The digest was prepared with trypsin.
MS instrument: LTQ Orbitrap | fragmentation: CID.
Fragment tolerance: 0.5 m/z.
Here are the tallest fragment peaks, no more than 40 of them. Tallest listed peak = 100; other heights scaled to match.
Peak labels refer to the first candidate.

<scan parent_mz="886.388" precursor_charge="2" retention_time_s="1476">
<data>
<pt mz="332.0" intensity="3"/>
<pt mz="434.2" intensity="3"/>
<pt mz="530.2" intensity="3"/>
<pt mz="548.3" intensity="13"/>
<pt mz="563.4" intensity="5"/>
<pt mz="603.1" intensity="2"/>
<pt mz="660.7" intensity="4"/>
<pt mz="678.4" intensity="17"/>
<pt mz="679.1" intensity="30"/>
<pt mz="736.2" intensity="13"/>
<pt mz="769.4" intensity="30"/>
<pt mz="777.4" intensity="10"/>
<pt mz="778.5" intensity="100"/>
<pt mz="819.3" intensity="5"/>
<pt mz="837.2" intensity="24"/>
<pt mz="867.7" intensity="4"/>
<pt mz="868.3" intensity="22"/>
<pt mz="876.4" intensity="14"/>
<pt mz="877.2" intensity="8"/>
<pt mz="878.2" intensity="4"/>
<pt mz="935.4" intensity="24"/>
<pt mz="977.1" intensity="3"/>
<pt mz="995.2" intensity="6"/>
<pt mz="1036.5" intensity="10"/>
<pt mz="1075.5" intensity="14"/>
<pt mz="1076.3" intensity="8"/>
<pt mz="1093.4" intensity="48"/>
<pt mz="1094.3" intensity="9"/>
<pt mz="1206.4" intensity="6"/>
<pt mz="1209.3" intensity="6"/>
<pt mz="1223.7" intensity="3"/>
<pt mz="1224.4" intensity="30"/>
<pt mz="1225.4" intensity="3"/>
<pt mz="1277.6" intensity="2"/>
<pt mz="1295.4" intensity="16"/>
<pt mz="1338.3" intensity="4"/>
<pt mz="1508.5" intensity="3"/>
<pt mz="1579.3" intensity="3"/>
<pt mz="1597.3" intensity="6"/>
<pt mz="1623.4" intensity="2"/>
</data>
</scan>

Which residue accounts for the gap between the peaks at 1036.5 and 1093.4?
The spacing comes out at 56.9. That corresponds to glycine (G), residue mass 57.0.

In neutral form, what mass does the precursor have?
Multiplying (m/z − 1.00728) by 2 gives a neutral mass of 1770.761 Da.

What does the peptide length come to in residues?
It contains 16 residues.

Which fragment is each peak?
y3: 434.2
y5: 678.4
y6: 777.4
y8: 935.4
y9: 1036.5
y10: 1093.4
y11: 1224.4
y12: 1295.4
y14++: 778.5
b5: 548.3
b6: 679.1
b7: 736.2
b8: 837.2
b10: 995.2
b12: 1209.3
b13: 1338.3
b15: 1597.3
y10-H2O: 1075.5
y11-H2O: 1206.4
y12-H2O: 1277.6
y14-H2O++: 769.4
b5-H2O: 530.2
b8-H2O: 819.3
b9-H2O: 876.4
b10-H2O: 977.1
b15-H2O: 1579.3
y11 isotope: 1225.4

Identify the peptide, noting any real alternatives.
TDPYAMGTGTVDEC(cam)VR, very high, 99%

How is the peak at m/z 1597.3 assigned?
The ion at m/z 1597.3 is b15, corresponding to the first 15 residues (TDPYAMGTGTVDECV), charge 1+.